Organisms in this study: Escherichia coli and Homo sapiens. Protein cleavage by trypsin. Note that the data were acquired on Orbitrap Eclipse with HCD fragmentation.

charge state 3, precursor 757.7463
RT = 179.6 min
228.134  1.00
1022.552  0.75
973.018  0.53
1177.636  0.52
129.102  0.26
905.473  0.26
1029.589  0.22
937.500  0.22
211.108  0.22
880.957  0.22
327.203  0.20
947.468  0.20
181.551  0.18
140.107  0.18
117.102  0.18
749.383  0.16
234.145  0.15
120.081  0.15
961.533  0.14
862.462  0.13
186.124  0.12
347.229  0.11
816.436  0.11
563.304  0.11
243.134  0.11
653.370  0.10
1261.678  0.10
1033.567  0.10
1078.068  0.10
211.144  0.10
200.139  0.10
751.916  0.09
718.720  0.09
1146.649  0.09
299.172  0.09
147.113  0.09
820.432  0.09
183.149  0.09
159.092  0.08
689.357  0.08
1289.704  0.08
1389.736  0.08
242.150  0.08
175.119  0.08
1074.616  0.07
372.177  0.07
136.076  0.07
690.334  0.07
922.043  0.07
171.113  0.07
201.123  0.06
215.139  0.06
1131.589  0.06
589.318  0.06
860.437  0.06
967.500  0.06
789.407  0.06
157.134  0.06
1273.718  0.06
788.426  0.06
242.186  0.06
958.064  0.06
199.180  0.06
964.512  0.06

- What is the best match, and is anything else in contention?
  VQVALEELQDLKGVWSELSK - 99%

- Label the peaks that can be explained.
  - y1, 147.113
- y2, 234.145
- y3, 347.229
- y5, 563.304
- y6, 749.383
- y8, 905.473
- y9, 1033.567
- y10, 1146.649
- y11, 1261.678
- y12, 1389.736
- y13 2+, 751.916
- y14 2+, 816.436
- y15 2+, 880.957
- y16 2+, 937.500
- y17 2+, 973.018
- y18 2+, 1022.552
- b2, 228.134
- b3, 327.203
- y1-H2O, 129.102
- y17-NH3 2+, 964.512
- y19-NH3 2+, 1078.068
- b2-NH3, 211.108
- a2, 200.139
- internal-VA, 171.113
- internal-KG, 186.124
- internal-LS, 201.123
- internal-LE-CO, 215.139
- internal-LQ, 242.150
- internal-LK, 242.186
- internal-LE, 243.134
- internal-QVA, 299.172
- internal-LEE, 372.177
- immonium W, 159.092

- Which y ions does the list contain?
  y1, y2, y3, y5, y6, y8, y9, y10, y11, y12, y13, y14, y15, y16, y17 and y18.

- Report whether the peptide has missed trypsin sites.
  1, after K12.

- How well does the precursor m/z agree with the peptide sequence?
  Calculated m/z 757.7459 implies an error of +0.6 ppm.